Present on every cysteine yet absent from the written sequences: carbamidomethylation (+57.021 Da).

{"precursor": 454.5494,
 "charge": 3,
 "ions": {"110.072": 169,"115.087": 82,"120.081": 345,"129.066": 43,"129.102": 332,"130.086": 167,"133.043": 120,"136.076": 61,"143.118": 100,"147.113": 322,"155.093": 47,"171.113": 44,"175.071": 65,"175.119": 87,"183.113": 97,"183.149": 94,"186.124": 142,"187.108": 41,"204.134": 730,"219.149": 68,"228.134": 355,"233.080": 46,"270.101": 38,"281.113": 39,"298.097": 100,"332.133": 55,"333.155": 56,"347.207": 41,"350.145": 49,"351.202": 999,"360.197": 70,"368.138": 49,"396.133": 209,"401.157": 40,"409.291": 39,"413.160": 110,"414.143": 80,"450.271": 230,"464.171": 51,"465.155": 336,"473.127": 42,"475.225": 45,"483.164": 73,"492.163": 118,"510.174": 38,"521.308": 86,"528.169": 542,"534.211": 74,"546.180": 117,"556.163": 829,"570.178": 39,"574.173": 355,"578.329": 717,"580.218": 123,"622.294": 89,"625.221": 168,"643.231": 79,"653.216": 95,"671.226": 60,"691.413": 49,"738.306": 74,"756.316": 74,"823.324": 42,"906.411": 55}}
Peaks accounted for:
y1 +K 147.113
y2 +G 204.134
y3 +F 351.202
y4 +V 450.271
y5 +A 521.308
y6 +G 578.329
y7 +L 691.413
b3 +EM[+15.9949]H 414.143
b4 +C 574.173
b5 +P 671.226
y1-H2O 129.102
y1-NH3 130.086
y2-H2O 186.124
y2-NH3 187.108
b3-CH4SO 350.145
b3-H2O 396.133
b4-CH4SO 510.174
b4-H2O 556.163
b5-H2O 653.216
b7-H2O 823.324
a4 546.180
a5 643.231
int(GA) 129.066
int(LG-CO) 143.118
int(LG) 171.113
int(GAV) 228.134
int(HC-CO) 270.101
int(HC) 298.097
imm H 110.072
imm F 120.081
imm C(cam) 133.043
Top candidate: EM[+15.9949]HCPLGAVFGK (confidence 99%)
Formula: C59H92N16O17S2
Share of listed intensity explained: 70%
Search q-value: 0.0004
Taxon: Spodoptera frugiperda

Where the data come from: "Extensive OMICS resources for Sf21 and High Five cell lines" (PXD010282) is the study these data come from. Organisms in this study: Spodoptera frugiperda and Trichoplusia ni. Conditions of this sample: strain: Sf21; material: cells; extract: tryptic peptides, high pH reversed-phase prefractionated; method: MaxQuant Andromeda peak list, HCD FTMS. Proteins were cut into peptides with trypsin. Multiply charged fragments may be listed at their singly charged m/z, since the data were charge-deconvoluted.